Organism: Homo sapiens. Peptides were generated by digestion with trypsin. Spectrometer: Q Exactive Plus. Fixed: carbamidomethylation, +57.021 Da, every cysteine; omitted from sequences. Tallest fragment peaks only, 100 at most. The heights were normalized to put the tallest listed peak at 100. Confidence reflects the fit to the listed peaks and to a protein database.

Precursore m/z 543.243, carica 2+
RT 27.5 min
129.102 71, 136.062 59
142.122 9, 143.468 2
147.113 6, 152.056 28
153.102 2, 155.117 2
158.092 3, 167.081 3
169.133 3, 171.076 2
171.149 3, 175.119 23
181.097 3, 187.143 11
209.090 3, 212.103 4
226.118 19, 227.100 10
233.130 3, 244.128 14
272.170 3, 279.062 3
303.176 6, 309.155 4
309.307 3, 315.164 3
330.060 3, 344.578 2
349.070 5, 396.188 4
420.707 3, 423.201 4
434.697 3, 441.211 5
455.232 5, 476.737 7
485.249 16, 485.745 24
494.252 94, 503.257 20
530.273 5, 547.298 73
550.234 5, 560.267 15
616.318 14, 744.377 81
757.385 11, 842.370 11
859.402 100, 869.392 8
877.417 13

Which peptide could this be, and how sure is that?
KDGAS(+79.97)PFQR [firm, 99%]

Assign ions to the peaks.
y8-H3PO4 at 859.402; precursor-H3PO4²⁺ at 494.252; y7-H3PO4 at 744.377; y4 at 547.298; y1 at 175.119; b2-H2O at 226.118; y5-H3PO4 at 616.318; b2 at 244.128; y7 at 842.370; b2-NH3 at 227.100; y2 at 303.176; y4-NH3 at 530.273; b5-H3PO4 at 441.211; y1-NH3 at 158.092

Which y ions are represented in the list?
y1, y2, y4 and y7.